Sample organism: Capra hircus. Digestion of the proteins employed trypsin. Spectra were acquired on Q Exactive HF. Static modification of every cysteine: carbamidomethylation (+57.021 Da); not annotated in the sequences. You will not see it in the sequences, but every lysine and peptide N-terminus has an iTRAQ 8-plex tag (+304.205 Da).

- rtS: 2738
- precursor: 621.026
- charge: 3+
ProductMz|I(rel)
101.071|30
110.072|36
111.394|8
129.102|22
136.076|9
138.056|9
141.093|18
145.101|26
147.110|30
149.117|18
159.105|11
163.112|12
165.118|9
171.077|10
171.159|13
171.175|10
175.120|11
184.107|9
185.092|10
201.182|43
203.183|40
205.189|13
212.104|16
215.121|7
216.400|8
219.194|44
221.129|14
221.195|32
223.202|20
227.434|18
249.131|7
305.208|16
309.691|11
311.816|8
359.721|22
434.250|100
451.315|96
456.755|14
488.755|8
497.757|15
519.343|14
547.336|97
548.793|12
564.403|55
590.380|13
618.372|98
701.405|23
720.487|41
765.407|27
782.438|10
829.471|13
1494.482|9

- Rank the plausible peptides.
  ELAM[+15.9949]QTFGVLK (very strong, 99%)

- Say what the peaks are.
  Q immonium 101.071, intact tag 305.208, b1 434.250, y1 451.315, a2 519.343, b2 547.336, y2 564.403, a3 590.380, b3 618.372, b4-CH4SO 701.405, y4 720.487, b4 765.407, b5-CH4SO 829.471